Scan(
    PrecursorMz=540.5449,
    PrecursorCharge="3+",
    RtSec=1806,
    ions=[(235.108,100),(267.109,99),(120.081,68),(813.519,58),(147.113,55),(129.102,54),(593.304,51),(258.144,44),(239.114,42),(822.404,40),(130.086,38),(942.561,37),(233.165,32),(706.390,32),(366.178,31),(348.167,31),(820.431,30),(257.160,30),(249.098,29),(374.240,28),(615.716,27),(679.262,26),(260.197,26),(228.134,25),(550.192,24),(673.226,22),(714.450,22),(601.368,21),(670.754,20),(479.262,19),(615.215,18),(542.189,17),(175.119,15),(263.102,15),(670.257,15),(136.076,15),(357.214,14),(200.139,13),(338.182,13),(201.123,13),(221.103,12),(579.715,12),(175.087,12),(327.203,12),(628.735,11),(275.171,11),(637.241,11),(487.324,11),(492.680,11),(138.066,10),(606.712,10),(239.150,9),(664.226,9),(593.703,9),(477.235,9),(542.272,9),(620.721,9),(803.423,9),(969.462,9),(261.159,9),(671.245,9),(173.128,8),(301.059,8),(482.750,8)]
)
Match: DFTVSAMHGDMDQK and a calcium ion in place of two protons (+37.947 Da), position not fixed by the fragments, probability 0.40
Labelled peaks: 120.081 -> imm(F), 129.102 -> y1-H2O+, 130.086 -> y1-NH3+, 147.113 -> y1+, 235.108 -> a2+, 257.160 -> y2-H2O+, 258.144 -> y2-NH3+, 263.102 -> b2+, 275.171 -> y2+, 550.192 -> b10++, 606.712 -> b11-H2O++, 615.716 -> b11++, 628.735 -> y11++, 664.226 -> b12-H2O++, 670.257 -> y12-H2O++, 670.754 -> y12-NH3++, 673.226 -> b12++, 679.262 -> y12++

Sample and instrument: Organism of origin: Homo sapiens. Experimental condition: strain: HBMEC (human brain microvascular endothelial cells). Protease used: trypsin. Acquired on Q Exactive HF with HCD.